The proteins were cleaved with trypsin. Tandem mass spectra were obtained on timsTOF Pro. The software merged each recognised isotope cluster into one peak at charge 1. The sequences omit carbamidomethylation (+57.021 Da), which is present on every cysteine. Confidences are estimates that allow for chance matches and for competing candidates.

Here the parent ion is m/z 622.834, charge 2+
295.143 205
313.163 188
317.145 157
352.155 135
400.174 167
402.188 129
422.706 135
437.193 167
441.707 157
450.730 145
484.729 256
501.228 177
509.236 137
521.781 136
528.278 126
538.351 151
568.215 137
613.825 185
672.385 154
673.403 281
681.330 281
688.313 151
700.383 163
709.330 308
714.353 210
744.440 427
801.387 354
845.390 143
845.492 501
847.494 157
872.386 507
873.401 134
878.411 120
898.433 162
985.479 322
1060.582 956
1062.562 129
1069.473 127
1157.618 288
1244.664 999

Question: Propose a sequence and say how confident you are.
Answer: SPSQTAHYILK (99%)

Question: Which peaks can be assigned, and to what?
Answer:
y5: 673.40
y6: 744.44
y7: 845.49
y9: 1060.58
y10: 1157.62
b5: 501.23
b7: 709.33
b8: 872.39
b9: 985.48
y9-H2O++: 521.78
b9-NH3++: 484.73
a7: 681.33
precursor-H2O++: 613.83
precursor: 1244.66
internal SQT: 317.15

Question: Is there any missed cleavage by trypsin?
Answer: Missed sites: 0.

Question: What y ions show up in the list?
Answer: y5, y6, y7, y9 and y10.

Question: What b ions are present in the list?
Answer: b5, b7, b8 and b9.

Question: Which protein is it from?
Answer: Outer dynein arm-docking complex subunit 4 (Odad4, Q9D4B2), residues 264 to 274.